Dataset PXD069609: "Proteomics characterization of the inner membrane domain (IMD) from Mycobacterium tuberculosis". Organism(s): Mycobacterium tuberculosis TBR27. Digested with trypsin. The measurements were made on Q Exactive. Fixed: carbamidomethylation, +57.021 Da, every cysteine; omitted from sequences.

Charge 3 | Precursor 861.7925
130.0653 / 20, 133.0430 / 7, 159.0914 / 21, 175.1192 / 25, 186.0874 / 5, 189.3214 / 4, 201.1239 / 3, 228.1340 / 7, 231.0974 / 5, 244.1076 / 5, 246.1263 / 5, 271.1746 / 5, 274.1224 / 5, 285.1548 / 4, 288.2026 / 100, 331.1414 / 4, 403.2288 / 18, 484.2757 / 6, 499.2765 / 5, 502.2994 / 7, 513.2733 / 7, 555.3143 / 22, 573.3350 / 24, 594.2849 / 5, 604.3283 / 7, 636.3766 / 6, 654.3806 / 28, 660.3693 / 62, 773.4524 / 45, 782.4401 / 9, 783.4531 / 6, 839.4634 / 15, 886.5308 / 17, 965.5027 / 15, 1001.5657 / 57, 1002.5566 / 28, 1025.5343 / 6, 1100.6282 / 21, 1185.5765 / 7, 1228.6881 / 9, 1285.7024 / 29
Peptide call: TPTIAAVQGWCIGGAVDLISAVDIR
Assignment confidence: confident
Close rivals: nothing close
Modifications: only the fixed ones
Matched intensity: 92%
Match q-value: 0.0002
Residues whose order the peaks leave open: T1-A5, G14-A15
Assignments:
y1	175.1192
y2	288.2026
y3	403.2288
y4	502.2994
y5	573.3350
y6	660.3693
y7	773.4524
y8	886.5308
y9	1001.5657
y10	1100.6282
y12	1228.6881
y13	1285.7024
y18 2+	965.5027
b5	484.2757
b6	555.3143
b7	654.3806
b8	782.4401
b9	839.4634
b10	1025.5343
b11	1185.5765
y2-NH3	271.1746
b7-H2O	636.3766
internal QG	186.0874
internal IS	201.1239
internal VQ	228.1340
internal GW	244.1076
internal CI-CO	246.1263
internal CI	274.1224
internal VQG	285.1548
internal CIG	331.1414
immonium C(cam)	133.0430
immonium W	159.0914
b8 isotope	783.4531
y9 isotope	1002.5566